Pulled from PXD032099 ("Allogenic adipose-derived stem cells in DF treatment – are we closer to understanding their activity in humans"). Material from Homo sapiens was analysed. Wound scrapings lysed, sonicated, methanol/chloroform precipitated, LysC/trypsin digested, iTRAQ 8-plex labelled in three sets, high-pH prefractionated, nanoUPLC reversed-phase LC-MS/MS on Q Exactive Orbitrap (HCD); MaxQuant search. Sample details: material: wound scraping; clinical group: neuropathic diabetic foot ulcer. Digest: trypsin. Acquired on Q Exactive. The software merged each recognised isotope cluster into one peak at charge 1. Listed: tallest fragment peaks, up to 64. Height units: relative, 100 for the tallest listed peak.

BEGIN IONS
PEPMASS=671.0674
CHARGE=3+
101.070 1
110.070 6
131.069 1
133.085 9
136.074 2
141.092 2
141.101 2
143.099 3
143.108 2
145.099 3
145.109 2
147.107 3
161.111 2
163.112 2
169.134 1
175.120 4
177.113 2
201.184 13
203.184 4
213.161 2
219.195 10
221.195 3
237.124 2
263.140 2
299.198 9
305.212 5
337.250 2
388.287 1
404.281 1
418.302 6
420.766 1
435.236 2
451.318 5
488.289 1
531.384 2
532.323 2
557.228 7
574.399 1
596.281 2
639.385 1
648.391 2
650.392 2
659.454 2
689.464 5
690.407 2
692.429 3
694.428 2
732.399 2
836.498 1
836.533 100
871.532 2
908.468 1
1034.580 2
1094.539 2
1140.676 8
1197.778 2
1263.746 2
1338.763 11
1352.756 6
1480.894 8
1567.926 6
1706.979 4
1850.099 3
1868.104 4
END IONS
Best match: [iTRAQ8plex]-LIQPDSSVK[iTRAQ8plex]PYR, 0.55; else something else, 0.45
Neutral mass: 2010.180 Da
Matched peaks:
101.070 → immonium Q
136.074 → immonium Y
175.120 → y1+
305.212 → tag ion
418.302 → b1+
435.236 → y3+
531.384 → b2+
732.399 → y10-NH3++
871.532 → b5+
1140.676 → y7+
1352.756 → y9+